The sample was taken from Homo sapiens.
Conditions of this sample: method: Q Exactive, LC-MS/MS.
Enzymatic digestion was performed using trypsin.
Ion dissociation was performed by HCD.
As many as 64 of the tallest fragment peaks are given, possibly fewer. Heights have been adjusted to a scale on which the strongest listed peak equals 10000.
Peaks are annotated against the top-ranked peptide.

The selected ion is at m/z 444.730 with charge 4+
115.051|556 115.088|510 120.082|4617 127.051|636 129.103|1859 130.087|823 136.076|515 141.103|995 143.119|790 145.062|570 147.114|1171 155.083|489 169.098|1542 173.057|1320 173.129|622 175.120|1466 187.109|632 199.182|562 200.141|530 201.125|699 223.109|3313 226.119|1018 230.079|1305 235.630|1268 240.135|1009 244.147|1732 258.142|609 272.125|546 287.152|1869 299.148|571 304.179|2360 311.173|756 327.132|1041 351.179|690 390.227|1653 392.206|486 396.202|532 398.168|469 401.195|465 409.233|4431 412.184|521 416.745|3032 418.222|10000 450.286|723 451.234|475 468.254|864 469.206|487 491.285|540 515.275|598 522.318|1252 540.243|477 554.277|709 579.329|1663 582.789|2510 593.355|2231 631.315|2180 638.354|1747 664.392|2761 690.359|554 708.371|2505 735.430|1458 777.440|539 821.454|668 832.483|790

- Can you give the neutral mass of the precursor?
  Take the m/z, subtract 1.00728, multiply what remains by 4, and you get 1774.891 Da.

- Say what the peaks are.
  147.11: y1
450.29: y3
579.33: y4
708.37: y5
821.45: y6
468.25: y7^2
554.28: y9^2
582.79: y10^2
631.32: y11^2
304.18: b2
418.22: b3
515.28: b4
258.14: b4^2
129.10: y1-H2O
130.09: y1-NH3
690.36: y5-H2O
287.15: b2-NH3
401.20: b3-NH3
390.23: a3
115.05: internal GG
145.06: internal GD-CO
155.08: internal PG
173.06: internal GD
230.08: internal DN
327.13: internal PGGD
120.08: immonium F

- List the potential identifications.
  1) FRNPPGGDNLEERFK (confidence 99%)

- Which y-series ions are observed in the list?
  y1, y3, y4, y5, y6, y7, y9, y10 and y11.